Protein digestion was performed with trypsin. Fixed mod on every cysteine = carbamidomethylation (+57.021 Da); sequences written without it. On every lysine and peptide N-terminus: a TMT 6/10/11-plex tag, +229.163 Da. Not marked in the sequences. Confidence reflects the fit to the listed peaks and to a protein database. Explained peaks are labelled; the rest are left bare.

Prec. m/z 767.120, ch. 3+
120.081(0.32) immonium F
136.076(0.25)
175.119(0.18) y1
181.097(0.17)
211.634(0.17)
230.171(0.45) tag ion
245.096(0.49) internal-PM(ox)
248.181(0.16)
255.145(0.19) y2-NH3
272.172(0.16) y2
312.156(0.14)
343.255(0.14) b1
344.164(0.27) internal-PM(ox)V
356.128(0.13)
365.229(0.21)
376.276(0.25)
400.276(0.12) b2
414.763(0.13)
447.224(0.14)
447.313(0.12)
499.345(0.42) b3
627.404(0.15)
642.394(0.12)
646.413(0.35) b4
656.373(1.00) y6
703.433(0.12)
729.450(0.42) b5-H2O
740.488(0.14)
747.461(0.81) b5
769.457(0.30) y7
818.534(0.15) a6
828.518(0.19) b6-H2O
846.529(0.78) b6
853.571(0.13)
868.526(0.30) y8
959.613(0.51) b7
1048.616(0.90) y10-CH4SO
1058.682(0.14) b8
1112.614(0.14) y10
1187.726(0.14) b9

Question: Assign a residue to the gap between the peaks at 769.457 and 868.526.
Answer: The spacing of 99.069 matches valine (V), whose residue mass is 99.068.

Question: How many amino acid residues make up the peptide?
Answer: Residues: 19.

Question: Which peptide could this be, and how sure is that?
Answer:
1) LGVFTVLVEPM(ox)VLPSSLPR (near certain, 99%)

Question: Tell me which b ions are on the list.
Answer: b1, b2, b3, b4, b5, b6, b7, b8 and b9.

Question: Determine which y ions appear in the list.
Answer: y1, y2, y6, y7, y8 and y10.

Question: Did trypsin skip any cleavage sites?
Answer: The peptide contains none.